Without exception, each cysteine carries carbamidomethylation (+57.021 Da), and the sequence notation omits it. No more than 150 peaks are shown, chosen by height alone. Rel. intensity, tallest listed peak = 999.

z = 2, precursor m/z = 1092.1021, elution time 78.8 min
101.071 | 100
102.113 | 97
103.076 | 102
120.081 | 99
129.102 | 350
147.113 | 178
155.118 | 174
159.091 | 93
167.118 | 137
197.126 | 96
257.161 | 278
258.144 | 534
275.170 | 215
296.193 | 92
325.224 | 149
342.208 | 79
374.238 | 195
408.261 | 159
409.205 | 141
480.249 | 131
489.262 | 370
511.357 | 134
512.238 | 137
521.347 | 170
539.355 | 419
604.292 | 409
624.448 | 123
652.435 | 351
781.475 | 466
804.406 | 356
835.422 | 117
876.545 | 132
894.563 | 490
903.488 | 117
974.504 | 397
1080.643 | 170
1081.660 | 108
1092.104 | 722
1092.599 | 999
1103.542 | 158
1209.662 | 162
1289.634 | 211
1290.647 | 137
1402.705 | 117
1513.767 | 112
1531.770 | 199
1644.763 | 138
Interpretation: (+26)-KGLTLIELWEGLTVDDVQK
Match confidence: 75%
Assignments:
147.113 → y1
275.170 → y2
374.238 → y3
489.262 → y4
604.292 → y5
804.406 → y7
974.504 → y9
1103.542 → y10
1289.634 → y11
1402.705 → y12
1531.770 → y13
155.118 → b1
325.224 → b3
539.355 → b5
652.435 → b6
781.475 → b7
894.563 → b8
1080.643 → b9
1209.662 → b10
129.102 → y1-18
257.161 → y2-18
258.144 → y2-17
1513.767 → y13-18
408.261 → b4-18
521.347 → b5-18
876.545 → b8-18
511.357 → a5
1092.104 → precursor^2
101.071 → immonium Q
159.091 → immonium W
1092.599 → precursor^2+i
1290.647 → y11+i

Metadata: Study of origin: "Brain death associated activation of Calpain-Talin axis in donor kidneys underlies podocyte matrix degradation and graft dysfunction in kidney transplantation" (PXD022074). Sampled organism(s): Homo sapiens. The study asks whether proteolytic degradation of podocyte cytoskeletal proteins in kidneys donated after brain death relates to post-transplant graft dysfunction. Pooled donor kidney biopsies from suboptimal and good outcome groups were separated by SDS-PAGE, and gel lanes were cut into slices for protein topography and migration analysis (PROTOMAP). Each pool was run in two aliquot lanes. The digestion used trypsin. MS instrument: Q Exactive HF.